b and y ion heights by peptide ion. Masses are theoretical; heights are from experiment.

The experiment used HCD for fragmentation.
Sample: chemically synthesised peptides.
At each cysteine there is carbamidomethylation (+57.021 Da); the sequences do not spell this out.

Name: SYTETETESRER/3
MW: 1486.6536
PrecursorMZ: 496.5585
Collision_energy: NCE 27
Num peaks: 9
251.103 8 b_2
274.151 2 y_4++
352.150 2 b_3
389.196 2 y_6++
453.717 2 y_7++
504.241 11 y_8++
568.763 15 y_9++
619.286 100 y_10++
700.818 3 y_11++

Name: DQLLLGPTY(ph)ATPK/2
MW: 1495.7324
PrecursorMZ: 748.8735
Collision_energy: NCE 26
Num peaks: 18
244.093 36 b_2
244.166 5 y_2
345.213 2 y_3
357.177 60 b_3
416.250 1 y_4
457.705 1 y_8++
470.261 39 b_4
514.247 4 y_9++
570.789 2 y_10++
583.345 13 b_5
627.331 4 y_11++
640.366 5 b_6
659.280 1 y_5
857.380 29 y_7
914.402 100 y_8
1027.486 53 y_9
1140.570 20 y_10
1253.654 6 y_11

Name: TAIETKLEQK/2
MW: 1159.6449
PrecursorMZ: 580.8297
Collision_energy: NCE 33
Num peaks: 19
147.113 15 y_1
173.092 70 b_2
275.171 14 y_2
286.176 16 b_3
404.214 10 y_3
415.219 10 b_4
438.245 8 y_7++
494.787 54 y_8++
516.266 4 b_5
517.298 27 y_4
530.306 23 y_9++
644.361 3 b_6
645.393 18 y_5
746.441 68 y_6
757.445 4 b_7
875.483 100 y_7
886.488 12 b_8
988.567 60 y_8
1014.547 5 b_9

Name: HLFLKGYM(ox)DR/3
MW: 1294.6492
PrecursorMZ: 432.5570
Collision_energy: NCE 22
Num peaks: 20
175.119 19 y_1
251.150 50 b_2
290.146 3 y_2
300.626 3 y_4++
320.202 6 b_5++
329.137 15 y_5++
348.713 6 b_6++
393.184 17 y_6++
398.219 20 b_3
430.245 4 b_7++
437.181 15 y_3
449.726 12 y_7++
511.303 32 b_4
523.260 100 y_8++
561.276 20 b_9++
579.802 75 y_9++
600.245 9 y_4
639.398 8 b_5
657.266 53 y_5
785.361 7 y_6

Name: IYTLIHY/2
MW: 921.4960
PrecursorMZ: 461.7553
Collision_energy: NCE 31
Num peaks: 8
182.081 2 y_1
277.155 8 b_2
319.140 100 y_2
378.202 4 b_3
432.224 18 y_3
545.308 6 y_4
646.356 32 y_5
809.419 13 y_6

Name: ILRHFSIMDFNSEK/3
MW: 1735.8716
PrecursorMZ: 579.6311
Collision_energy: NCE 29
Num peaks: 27
147.113 21 y_1
227.175 3 b_2
260.671 2 b_4++
276.155 2 y_2
334.206 25 b_5++
363.187 10 y_3
377.722 98 b_6++
383.277 9 b_3
434.264 33 b_7++
477.230 12 y_4
499.784 7 b_8++
520.335 43 b_4
557.297 34 b_9++
624.299 32 y_5
630.832 3 b_10++
667.404 11 b_5
687.853 7 b_11++
731.369 7 b_12++
739.326 77 y_6
754.436 42 b_6
755.859 18 y_12++
795.890 2 b_13++
812.401 21 y_13++
867.520 24 b_7
870.366 100 y_7
983.450 25 y_8
1070.482 19 y_9

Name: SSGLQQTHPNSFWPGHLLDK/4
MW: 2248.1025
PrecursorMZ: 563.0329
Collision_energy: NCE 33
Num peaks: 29
147.113 19 y_1
175.071 22 b_2
228.134 5 y_6+++
232.093 12 b_3
262.140 10 y_2
313.187 9 y_5++
345.177 3 b_4
375.224 10 y_3
390.224 47 y_7++
483.264 2 y_8++
488.308 10 y_4
550.279 2 y_14+++
625.367 11 y_5
635.652 2 y_16+++
657.336 3 y_11++
682.388 19 y_6
692.353 4 y_18+++
705.862 10 y_12++
774.391 6 y_13++
779.441 100 y_7
824.915 3 y_14++
888.944 3 y_15++
936.453 3 b_9
952.974 4 y_16++
965.520 12 y_8
1112.589 3 y_9
1199.621 3 y_10
1313.664 2 y_11
1410.716 5 y_12

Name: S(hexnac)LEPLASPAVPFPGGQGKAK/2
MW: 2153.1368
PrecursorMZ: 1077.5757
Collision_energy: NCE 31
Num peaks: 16
403.266 4 y_4
627.354 5 y_13++
645.368 2 y_7
670.870 4 y_14++
706.388 2 y_15++
742.421 37 y_8
811.457 60 y_17++
875.978 8 y_18++
889.489 4 y_9
986.542 100 y_10
1085.610 10 y_11
1156.647 5 y_12
1253.700 77 y_13
1340.732 34 y_14
1411.769 13 y_15
1621.906 10 y_17

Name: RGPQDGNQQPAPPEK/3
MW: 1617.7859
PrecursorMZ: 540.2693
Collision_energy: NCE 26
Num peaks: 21
214.130 3 b_2
235.634 1 y_4++
277.638 2 b_5++
306.148 2 b_6++
319.679 19 y_6++
363.170 12 b_7++
373.208 4 y_3
427.199 40 b_8++
439.241 20 b_4
470.261 46 y_4
491.228 18 b_9++
539.755 2 b_10++
541.298 5 y_5
554.268 10 b_5
575.273 2 b_11++
611.290 8 b_6
638.351 100 y_6
725.333 18 b_7
766.409 4 y_7
853.391 14 b_8
981.450 10 b_9

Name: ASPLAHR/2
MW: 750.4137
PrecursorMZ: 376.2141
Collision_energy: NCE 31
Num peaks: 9
159.076 19 b_2
175.119 48 y_1
248.653 7 y_4++
297.180 71 y_5++
312.178 11 y_2
340.696 8 y_6++
383.215 100 y_3
496.299 93 y_4
593.352 65 y_5

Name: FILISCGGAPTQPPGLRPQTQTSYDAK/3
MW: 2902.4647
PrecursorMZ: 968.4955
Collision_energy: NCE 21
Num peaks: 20
218.150 6 y_2
261.160 34 b_2
374.244 63 b_3
487.328 23 b_4
574.360 11 b_5
734.391 6 b_6
791.412 6 b_7
829.928 74 y_15++
848.433 6 b_8
893.958 6 y_16++
919.471 31 b_9
993.008 100 y_18++
1028.526 11 y_19++
1057.037 17 y_20++
1085.548 34 y_21++
1165.563 29 y_22++
1209.079 71 y_23++
1245.630 11 b_12
1265.621 17 y_24++
1322.163 9 y_25++

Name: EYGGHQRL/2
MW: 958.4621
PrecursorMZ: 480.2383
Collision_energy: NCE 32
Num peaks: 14
132.102 4 y_1
277.164 23 y_4++
288.203 12 y_2
293.113 3 b_2
305.675 13 y_5++
334.185 35 y_6++
414.691 40 b_7++
415.717 21 y_7++
416.262 37 y_3
544.215 2 b_5
553.320 17 y_4
610.342 16 y_5
667.363 100 y_6
830.427 8 y_7

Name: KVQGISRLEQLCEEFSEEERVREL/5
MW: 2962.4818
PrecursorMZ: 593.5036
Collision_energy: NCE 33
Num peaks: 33
132.102 8 y_1
228.171 5 b_2
336.711 7 y_5++
356.229 3 b_3
380.556 2 b_10+++
385.238 3 b_7++
401.233 11 y_6++
413.251 5 b_4
417.246 3 y_3
418.251 2 b_11+++
431.886 4 y_10+++
441.780 3 b_8++
465.754 11 y_7++
506.301 31 b_9++
516.314 4 y_4
526.335 2 b_5
530.275 10 y_8++
570.330 100 b_10++
573.791 67 y_9++
613.367 15 b_6
626.872 47 b_11++
647.325 90 y_10++
672.415 1 y_5
706.888 9 b_12++
711.847 46 y_11++
771.409 9 b_13++
776.368 57 y_12++
801.458 1 y_6
835.930 5 b_14++
856.383 17 y_13++
912.925 1 y_14++
1011.595 4 b_9
1139.653 1 b_10